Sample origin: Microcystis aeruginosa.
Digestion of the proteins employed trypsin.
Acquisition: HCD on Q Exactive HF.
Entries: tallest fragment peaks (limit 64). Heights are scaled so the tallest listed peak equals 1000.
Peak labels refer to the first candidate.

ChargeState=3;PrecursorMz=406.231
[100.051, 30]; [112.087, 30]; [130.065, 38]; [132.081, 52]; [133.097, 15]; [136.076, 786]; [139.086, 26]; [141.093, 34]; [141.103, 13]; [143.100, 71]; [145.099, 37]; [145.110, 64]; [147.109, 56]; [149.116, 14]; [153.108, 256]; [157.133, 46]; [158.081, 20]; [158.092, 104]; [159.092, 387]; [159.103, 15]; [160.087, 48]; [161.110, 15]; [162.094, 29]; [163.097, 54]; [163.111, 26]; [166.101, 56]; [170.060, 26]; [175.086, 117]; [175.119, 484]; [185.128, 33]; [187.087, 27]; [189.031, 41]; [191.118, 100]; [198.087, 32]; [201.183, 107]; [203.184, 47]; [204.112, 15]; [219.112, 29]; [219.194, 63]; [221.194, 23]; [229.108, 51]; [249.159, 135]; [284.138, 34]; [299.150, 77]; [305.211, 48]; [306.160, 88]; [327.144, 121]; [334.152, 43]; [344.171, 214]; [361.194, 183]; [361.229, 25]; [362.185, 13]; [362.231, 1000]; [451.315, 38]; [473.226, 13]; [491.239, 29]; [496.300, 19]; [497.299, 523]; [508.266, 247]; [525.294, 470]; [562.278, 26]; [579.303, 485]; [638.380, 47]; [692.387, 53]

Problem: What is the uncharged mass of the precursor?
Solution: 1215.671 Da. Working: subtract the proton mass 1.00728 from the m/z, then multiply by 3.

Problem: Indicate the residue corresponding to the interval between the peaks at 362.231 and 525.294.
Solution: Here the gap is 163.063, a match for tyrosine (Y) with its residue mass of 163.063.

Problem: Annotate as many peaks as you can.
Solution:
  112.09 imm R-NH3
  136.08 imm Y
  157.13 internal IA-CO
  158.09 y1-NH3
  159.09 imm W
  175.12 y1
  185.13 internal IA
  191.12 internal AF-CO
  219.11 internal AF
  305.21 tag ion
  306.16 internal FW-CO
  334.15 internal FW
  344.17 y2-NH3
  361.19 y2
  362.23 b1
  491.24 y3-NH3
  497.30 a2
  508.27 y3
  525.29 b2
  562.28 y4-NH3
  579.30 y4
  638.38 b3
  692.39 y5

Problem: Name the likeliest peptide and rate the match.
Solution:
  (+304.21)-GYIAFWR (0.99)

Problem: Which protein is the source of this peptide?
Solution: DUF427 domain-containing protein (MAE_06820, B0JPJ3), residues 82 to 88.

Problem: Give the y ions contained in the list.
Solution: y1, y2, y3, y4 and y5.

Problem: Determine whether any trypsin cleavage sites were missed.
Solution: No site was missed.

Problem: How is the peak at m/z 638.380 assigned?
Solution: m/z 638.380 is assigned as b3, that is, the first 3 residues (GYI), charge 1+.